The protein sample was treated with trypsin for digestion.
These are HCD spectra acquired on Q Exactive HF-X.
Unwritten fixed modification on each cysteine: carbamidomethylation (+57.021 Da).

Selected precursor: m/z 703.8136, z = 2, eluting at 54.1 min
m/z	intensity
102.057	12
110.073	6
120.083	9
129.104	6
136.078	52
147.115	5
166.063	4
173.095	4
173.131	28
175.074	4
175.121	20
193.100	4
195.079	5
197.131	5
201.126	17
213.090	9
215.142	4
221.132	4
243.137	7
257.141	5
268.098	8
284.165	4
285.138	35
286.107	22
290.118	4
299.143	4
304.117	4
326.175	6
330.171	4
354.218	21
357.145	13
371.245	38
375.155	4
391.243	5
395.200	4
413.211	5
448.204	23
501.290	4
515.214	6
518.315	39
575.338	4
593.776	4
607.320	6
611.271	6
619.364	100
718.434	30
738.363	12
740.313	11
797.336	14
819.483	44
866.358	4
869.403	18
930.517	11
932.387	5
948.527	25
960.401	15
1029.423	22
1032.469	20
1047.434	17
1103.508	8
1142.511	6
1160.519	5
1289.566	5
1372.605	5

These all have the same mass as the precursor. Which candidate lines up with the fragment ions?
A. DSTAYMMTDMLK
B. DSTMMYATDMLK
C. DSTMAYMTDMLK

Answer: A

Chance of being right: 99%
Fragment annotation: [(136.078, "imm Y"), (286.107, "b3-H2O"), (1032.469, "y8"), (869.403, "y7"), (357.145, "b4-H2O"), (738.363, "y6"), (1103.508, "y9"), (607.320, "y5"), (129.104, "y1-H2O"), (147.115, "y1"), (391.243, "y3"), (375.155, "b4"), (304.117, "b3"), (175.074, "a2"), (593.776, "y10-H2O^2")]